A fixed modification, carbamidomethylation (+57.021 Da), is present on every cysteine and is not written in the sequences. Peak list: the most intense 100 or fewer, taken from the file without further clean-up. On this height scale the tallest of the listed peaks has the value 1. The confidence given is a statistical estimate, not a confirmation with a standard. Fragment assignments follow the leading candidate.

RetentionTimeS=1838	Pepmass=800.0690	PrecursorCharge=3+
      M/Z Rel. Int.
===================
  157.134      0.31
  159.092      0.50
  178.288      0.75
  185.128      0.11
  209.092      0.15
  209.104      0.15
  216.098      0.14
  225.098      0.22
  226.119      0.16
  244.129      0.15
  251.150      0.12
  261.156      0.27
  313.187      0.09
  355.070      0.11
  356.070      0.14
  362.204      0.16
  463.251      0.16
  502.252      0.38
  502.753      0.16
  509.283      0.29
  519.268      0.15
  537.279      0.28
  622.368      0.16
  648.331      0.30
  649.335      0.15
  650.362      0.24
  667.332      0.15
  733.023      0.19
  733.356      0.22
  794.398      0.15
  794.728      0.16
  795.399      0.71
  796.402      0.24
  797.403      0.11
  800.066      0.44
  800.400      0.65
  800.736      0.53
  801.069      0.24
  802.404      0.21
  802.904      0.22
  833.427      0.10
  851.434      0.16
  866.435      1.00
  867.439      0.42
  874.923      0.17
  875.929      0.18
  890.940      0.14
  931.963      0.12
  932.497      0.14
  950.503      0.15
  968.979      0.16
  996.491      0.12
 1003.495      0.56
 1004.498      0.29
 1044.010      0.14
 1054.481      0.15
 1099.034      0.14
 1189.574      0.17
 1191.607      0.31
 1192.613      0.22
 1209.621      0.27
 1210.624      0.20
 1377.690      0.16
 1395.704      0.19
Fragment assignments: 261.156: y2 +NK, 362.204: y3 +T, 463.251: y4 +T, 648.331: y6 +GQ, 795.399: y7 +F, 866.435: y8 +A, 1003.495: y9 +H, 502.252: y9^2, 1189.574: y10 +W, 874.923: y16^2, 185.128: b2 +AL, 313.187: b3 +Q, 537.279: b5 +SH, 650.362: b6 +L, 851.434: b8 +NS, 950.503: b9 +V, 519.268: b10^2 +S, 1209.621: b12 +AT, 1395.704: b13 +W, 802.404: b15^2 +HA, 875.929: b16^2 +F, 244.129: y2-NH3, 1099.034: y20-NH3^2, 833.427: b8-H2O, 932.497: b9-H2O, 1191.607: b12-H2O, 1377.690: b13-H2O, 157.134: a2, 509.283: a5, 622.368: a6, 794.398: parent-NH3^3, 800.066: parent^3, 209.104: internal HA, 216.098: internal QS, 225.098: internal SH, 251.150: internal HL, 159.092: immonium W, 502.753: y9^2 isotope, 649.335: y6 isotope, 794.728: parent-NH3^3 isotope, 796.402: y7 isotope, 797.403: y7 2nd isotope, 800.400: parent^3 isotope, 800.736: parent^3 2nd isotope, 801.069: parent^3 3rd isotope, 802.904: b15^2 isotope, 867.439: y8 isotope, 1004.498: y9 isotope, 1192.613: b12-H2O isotope, 1210.624: b12 isotope
Putative peptide: ALQSHLNSVSATWHAFGQTTNK
ID confidence: 0.99
Formula: C105H160N32O33; Calculated monoisotopic mass: 2397.1826 Da; Precursor error: +1.1 ppm; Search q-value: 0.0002; Protein match: HTH-type transcriptional repressor NanR (nanR, Q8X4W4); Location: 240-261; Order not shown by the fragments: A1-L2, S4-H5, N7-S8, A11-T12, G17-Q18, N21-K22

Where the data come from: Taxon: Escherichia coli. Recorded for this sample: run type: fraction series; strain: K12; material: affinity pull-down eluate from cell lysate; genotype: SPA-tagged nusG; treatment: anti-FLAG pull-down, bait NusG; extract: sulfo-SDA crosslinked tryptic peptides, peptide size exclusion fraction; fraction: SEC fraction 08. The protein sample was treated with trypsin for digestion. Spectra were acquired on Orbitrap Fusion Lumos.